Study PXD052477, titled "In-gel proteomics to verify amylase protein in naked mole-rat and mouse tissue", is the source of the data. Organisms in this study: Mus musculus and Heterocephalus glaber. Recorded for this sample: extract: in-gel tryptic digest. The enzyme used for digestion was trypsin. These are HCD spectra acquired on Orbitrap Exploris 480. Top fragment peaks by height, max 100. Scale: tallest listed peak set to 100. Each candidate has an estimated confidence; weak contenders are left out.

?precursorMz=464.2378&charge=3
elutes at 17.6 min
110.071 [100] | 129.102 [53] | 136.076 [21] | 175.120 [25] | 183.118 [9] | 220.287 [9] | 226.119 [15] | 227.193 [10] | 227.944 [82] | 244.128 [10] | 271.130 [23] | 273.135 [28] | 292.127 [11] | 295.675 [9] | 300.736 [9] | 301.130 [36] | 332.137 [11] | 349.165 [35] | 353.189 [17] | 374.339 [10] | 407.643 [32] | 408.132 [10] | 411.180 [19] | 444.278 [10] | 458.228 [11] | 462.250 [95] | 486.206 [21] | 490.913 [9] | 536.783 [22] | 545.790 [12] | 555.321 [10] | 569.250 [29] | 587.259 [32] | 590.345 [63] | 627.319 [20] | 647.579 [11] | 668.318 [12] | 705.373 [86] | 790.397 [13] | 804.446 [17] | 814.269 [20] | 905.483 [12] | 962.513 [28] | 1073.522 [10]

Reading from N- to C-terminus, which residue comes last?
R, arginine.

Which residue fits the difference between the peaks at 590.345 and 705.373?
The separation is 115.028, consistent with aspartate (D) at residue mass 115.027.

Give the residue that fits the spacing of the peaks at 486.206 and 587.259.
A residue mass of 101.048, that of threonine (T), matches the observed gap of 101.053.

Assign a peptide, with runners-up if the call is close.
HYQGTVDKLC(+71.04)R
Confidence in the match: 90%

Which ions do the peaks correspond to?
110.071 Imm-H; 136.076 Imm-Y; 175.120 y1; 244.128 internal DK; 273.135 a2; 292.127 internal YQ; 295.675 y4^2; 301.130 b2; 332.137 y2-NH3; 349.165 y2; 353.189 y5^2; 411.180 b3-H2O; 458.228 parent-H2O^3; 462.250 y3; 486.206 b4; 536.783 y9-H2O^2; 545.790 y9^2; 569.250 b5-H2O; 587.259 b5; 590.345 y4; 627.319 y10^2; 668.318 b6-H2O; 705.373 y5; 804.446 y6; 905.483 y7; 962.513 y8

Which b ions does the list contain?
b2, b4 and b5.